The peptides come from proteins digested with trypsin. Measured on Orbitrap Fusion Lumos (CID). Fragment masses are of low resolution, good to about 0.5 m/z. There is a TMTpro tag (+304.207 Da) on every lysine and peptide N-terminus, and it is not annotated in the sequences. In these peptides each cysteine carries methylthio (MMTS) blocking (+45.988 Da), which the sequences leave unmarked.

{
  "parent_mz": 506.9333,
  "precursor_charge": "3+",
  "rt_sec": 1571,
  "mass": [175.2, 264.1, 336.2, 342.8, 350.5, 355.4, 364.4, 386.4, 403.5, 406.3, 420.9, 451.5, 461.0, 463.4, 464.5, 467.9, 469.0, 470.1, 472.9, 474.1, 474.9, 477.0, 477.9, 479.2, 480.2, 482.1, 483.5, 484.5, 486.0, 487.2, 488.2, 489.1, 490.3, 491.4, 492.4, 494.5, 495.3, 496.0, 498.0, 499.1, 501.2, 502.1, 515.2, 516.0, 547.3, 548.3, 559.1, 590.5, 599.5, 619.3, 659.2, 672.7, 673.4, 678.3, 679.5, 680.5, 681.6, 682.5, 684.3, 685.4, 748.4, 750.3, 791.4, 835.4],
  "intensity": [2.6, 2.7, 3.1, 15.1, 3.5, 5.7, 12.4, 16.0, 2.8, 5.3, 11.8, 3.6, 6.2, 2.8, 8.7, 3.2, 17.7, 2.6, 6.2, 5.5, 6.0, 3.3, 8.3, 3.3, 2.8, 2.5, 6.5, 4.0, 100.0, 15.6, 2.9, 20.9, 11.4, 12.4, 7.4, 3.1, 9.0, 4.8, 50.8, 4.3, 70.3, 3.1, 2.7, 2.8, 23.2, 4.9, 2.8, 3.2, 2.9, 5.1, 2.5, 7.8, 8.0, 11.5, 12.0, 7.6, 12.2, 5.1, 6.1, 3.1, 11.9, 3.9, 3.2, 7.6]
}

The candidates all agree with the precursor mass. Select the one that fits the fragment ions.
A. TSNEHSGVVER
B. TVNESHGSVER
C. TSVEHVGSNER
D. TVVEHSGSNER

Select B (TVNESHGSVER). Matched b and y ions: 6 for A, 15 for B, 5 for C and 4 for D.

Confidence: 99%
Fragment assignments:
  501.2 parent-H2O+++
  547.3 y5
  386.4 y7++
  342.8 y6++
  748.4 b4
  477.9 b6-H2O++
  835.4 b5
  684.3 y6
  406.3 b1
  619.3 b3
  548.3 y5 isotope
  685.4 y6 isotope
  175.2 y1